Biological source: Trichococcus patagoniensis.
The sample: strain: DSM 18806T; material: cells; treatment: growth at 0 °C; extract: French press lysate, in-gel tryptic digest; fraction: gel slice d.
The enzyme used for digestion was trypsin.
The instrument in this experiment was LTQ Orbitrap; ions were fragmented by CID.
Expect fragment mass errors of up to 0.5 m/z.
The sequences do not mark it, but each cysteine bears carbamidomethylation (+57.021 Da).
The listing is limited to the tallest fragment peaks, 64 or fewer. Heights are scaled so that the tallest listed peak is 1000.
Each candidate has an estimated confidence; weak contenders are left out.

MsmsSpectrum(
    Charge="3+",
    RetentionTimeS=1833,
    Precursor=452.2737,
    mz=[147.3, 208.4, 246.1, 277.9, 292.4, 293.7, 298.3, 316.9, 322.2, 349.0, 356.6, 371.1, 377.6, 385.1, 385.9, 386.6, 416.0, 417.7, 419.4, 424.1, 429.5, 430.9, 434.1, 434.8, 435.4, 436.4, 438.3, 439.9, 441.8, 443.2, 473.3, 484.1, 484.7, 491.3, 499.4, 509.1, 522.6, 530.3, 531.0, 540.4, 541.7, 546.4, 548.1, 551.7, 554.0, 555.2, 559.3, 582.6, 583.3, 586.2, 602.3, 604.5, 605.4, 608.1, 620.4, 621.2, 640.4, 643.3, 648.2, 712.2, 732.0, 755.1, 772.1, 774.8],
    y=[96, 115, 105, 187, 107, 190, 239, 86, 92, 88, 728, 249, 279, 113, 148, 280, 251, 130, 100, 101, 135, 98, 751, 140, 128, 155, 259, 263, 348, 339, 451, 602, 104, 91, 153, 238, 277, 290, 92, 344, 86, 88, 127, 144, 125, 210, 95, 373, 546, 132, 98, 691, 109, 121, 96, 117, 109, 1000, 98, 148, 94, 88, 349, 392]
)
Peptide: DRVIVEGINIVK
Estimated confidence: 99%
Competing matches: none
PTMs: none
Formula: C60H107N17O18
Bonds covered: 9 of 11
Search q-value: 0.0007
Order not shown by the fragments: R2-V3, N9-I10
Fragment assignments: {"y2+": 246.1, "y6++": 322.2, "b6++": 356.6, "b3+": 371.1, "b7++": 385.1, "y7++": 386.6, "y8++": 436.4, "b8++": 441.8, "y4+": 473.3, "b4+": 484.1, "b10++ or a5+": 555.2, "b5+": 583.3, "y5+": 586.2, "b11++": 604.5, "y11++": 620.4, "y6+": 643.3, "b6+": 712.2, "y7+": 772.1}